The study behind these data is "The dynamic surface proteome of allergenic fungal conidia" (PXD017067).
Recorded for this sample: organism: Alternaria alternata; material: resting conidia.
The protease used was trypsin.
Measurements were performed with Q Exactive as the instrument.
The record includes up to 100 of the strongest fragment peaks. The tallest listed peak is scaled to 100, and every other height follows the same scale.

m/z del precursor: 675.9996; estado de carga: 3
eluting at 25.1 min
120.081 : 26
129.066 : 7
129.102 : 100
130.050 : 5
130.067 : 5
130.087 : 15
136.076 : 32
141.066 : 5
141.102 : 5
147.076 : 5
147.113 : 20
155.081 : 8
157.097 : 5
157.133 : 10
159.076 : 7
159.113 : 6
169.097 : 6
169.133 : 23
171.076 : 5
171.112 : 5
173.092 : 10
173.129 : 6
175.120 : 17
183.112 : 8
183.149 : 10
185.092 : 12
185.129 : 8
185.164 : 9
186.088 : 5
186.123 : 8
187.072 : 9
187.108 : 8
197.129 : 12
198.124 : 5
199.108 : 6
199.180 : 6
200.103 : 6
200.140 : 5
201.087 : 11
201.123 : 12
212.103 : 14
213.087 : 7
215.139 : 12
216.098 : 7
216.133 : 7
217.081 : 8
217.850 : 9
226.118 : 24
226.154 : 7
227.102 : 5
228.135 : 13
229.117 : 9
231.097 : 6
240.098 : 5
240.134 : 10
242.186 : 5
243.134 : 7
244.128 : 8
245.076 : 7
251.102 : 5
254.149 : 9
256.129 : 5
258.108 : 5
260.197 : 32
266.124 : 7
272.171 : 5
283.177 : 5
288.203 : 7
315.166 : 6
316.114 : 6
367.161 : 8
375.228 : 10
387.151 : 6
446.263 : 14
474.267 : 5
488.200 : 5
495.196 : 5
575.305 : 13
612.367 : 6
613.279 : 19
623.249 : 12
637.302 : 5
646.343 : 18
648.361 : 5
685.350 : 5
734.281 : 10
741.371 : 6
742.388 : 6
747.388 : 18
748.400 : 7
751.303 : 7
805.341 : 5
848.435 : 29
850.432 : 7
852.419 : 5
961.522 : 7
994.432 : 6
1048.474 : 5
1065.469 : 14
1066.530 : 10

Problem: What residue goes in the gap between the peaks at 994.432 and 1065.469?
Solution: Peak-to-peak difference 71.037; matches alanine (A), residue mass 71.037.

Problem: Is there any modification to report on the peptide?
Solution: No reportable modification.

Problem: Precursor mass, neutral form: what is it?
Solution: Neutral mass: 2024.977 Da; formula: (m/z − 1.00728) × 3.

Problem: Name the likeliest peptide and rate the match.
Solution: GSVQGAHQNDALTTAEADLK - high, 99%

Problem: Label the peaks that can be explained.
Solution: [(129.102, "y1-H2O"), (260.197, "y2"), (848.435, "y8"), (226.118, "b3-H2O"), (147.113, "y1"), (646.343, "y6"), (747.388, "y7"), (130.087, "y1-NH3"), (1065.469, "b11"), (446.263, "y4"), (575.305, "y5"), (375.228, "y3"), (244.128, "b3"), (266.124, "internal-GAH"), (216.133, "a3"), (961.522, "y9"), (994.432, "b10"), (316.114, "internal-EAD"), (387.151, "internal-AEAD"), (315.166, "y6-NH3^2+"), (242.186, "y2-H2O"), (495.196, "internal-HQND"), (637.302, "b7")]

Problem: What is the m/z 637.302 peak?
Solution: The peak at m/z 637.302 is assigned to b7, which represents the first 7 residues (GSVQGAH), charge 1+.

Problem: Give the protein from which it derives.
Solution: Uncharacterized protein (AA0117_g10769, A0A177DVY5, Alternaria alternata), residues 351 to 370.